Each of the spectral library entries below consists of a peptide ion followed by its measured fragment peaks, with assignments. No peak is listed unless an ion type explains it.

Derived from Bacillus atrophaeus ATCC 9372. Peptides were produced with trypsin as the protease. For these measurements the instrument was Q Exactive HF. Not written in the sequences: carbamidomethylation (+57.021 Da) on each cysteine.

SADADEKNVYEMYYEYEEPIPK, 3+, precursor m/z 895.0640
MZ=244.165, y=100, annotation=y2;
MZ=1167.555, y=50, annotation=y9;
MZ=875.449, y=47, annotation=y7;
MZ=1004.492, y=42, annotation=y8;
MZ=1222.520, y=37, annotation=b11;
MZ=454.301, y=34, annotation=y4;
MZ=930.422, y=33, annotation=b9;
MZ=293.112, y=32, annotation=internal-YE;
MZ=1353.558, y=24, annotation=b12;
MZ=1330.608, y=19, annotation=y10;
MZ=712.382, y=16, annotation=y6;
MZ=226.155, y=16, annotation=y2-H2O;
MZ=583.351, y=12, annotation=y5;
MZ=265.118, y=11, annotation=internal-YE-CO;
MZ=611.766, y=11, annotation=b11^2;
MZ=274.103, y=10, annotation=b3;
MZ=1093.485, y=10, annotation=b10;
MZ=565.333, y=9, annotation=y5-H2O;
MZ=227.102, y=9, annotation=internal-EP;
MZ=327.131, y=9, annotation=b4-H2O;
MZ=831.343, y=8, annotation=b8;
MZ=456.174, y=8, annotation=internal-YYE;
MZ=986.470, y=7, annotation=y8-H2O;
MZ=619.238, y=7, annotation=internal-YYEY;
MZ=1205.542, y=7, annotation=y19^2;
MZ=424.153, y=6, annotation=internal-YEM
Confidence in the match: 99%

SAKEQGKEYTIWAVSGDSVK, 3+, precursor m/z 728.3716
MZ=948.476, y=100, annotation=y9;
MZ=762.398, y=91, annotation=y8;
MZ=691.363, y=66, annotation=y7;
MZ=592.295, y=60, annotation=y6;
MZ=159.091, y=24, annotation=W immonium;
MZ=505.258, y=18, annotation=y5;
MZ=544.265, y=17, annotation=b5;
MZ=1235.608, y=15, annotation=b11;
MZ=746.867, y=12, annotation=b13^2;
MZ=416.211, y=11, annotation=b4;
MZ=333.209, y=10, annotation=y3;
MZ=1122.542, y=10, annotation=b10;
MZ=511.251, y=10, annotation=b9^2;
MZ=609.306, y=9, annotation=b11-H2O^2;
MZ=258.122, y=8, annotation=internal-WA;
MZ=561.778, y=7, annotation=b10^2;
MZ=159.077, y=6, annotation=b2
Confidence in the match: 99%

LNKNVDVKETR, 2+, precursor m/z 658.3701
MZ=960.514, y=100, annotation=y8;
MZ=747.399, y=67, annotation=y6;
MZ=544.806, y=63, annotation=y9^2;
MZ=276.166, y=61, annotation=y2;
MZ=458.260, y=59, annotation=internal-VKET;
MZ=601.827, y=49, annotation=y10^2;
MZ=649.854, y=36, annotation=parent-NH3^2;
MZ=846.463, y=36, annotation=y7;
MZ=632.376, y=34, annotation=y5;
MZ=1088.594, y=24, annotation=y9;
MZ=593.317, y=21, annotation=y10-NH3^2;
MZ=533.302, y=19, annotation=y4;
MZ=470.271, y=18, annotation=b4;
MZ=356.231, y=14, annotation=b3;
MZ=536.293, y=11, annotation=y9-NH3^2
Confidence in the match: 99%

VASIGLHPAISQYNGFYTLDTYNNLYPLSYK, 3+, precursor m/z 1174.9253
MZ=607.345, y=100, annotation=y5;
MZ=770.410, y=23, annotation=y6;
MZ=1491.699, y=19, annotation=y25^2;
MZ=1490.698, y=18, annotation=y12;
MZ=1603.768, y=18, annotation=y13;
MZ=397.207, y=18, annotation=y3;
MZ=1111.575, y=15, annotation=y9;
MZ=1655.818, y=12, annotation=b16;
MZ=1704.844, y=11, annotation=y14;
MZ=1275.623, y=11, annotation=y10 isotope;
MZ=883.497, y=10, annotation=y7;
MZ=959.573, y=10, annotation=b10;
MZ=1274.625, y=9, annotation=y10;
MZ=1473.688, y=8, annotation=y12-NH3;
MZ=678.386, y=8, annotation=b7;
MZ=997.528, y=8, annotation=y8;
MZ=1375.676, y=7, annotation=y11;
MZ=1263.601, y=7, annotation=b23^2;
MZ=310.176, y=7, annotation=y2;
MZ=1337.699, y=6, annotation=b13;
MZ=433.242, y=4, annotation=y7-H2O^2
Confidence in the match: 99%

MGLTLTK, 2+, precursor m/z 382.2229
MZ=104.053, y=100, annotation=M immonium;
MZ=248.160, y=23, annotation=y2;
MZ=632.397, y=22, annotation=y6;
MZ=86.097, y=20, annotation=L/I immonium;
MZ=462.291, y=13, annotation=y4;
MZ=189.069, y=12, annotation=b2;
MZ=272.160, y=12, annotation=internal-GLT;
MZ=129.102, y=11, annotation=y1-H2O;
MZ=361.244, y=10, annotation=y3;
MZ=147.113, y=9, annotation=y1;
MZ=254.151, y=7, annotation=internal-GLT-H2O;
MZ=161.074, y=6, annotation=a2;
MZ=74.061, y=6, annotation=T immonium;
MZ=215.139, y=5, annotation=internal-LT;
MZ=84.081, y=5, annotation=K-NH3 immonium;
MZ=575.376, y=5, annotation=y5;
MZ=230.149, y=4, annotation=y2-H2O;
MZ=130.087, y=4, annotation=y1-NH3;
MZ=385.243, y=3, annotation=internal-GLTL;
MZ=614.389, y=2, annotation=y6-H2O;
MZ=171.113, y=2, annotation=internal-GL;
MZ=187.144, y=2, annotation=internal-LT-CO;
MZ=316.185, y=2, annotation=internal-TLT;
MZ=444.282, y=1, annotation=y4-H2O;
MZ=143.118, y=1, annotation=internal-GL-CO
Confidence in the match: 99%

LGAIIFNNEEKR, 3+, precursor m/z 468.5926
MZ=175.119, y=100, annotation=y1;
MZ=936.452, y=78, annotation=y7;
MZ=242.150, y=69, annotation=b3;
MZ=120.081, y=57, annotation=F immonium;
MZ=789.384, y=55, annotation=y6;
MZ=171.113, y=46, annotation=b2;
MZ=102.055, y=40, annotation=E immonium;
MZ=525.270, y=38, annotation=y8^2;
MZ=1049.530, y=29, annotation=y8;
MZ=303.211, y=18, annotation=y2;
MZ=143.118, y=17, annotation=a2;
MZ=675.338, y=16, annotation=y5;
MZ=158.093, y=14, annotation=y1-NH3
Confidence in the match: 99%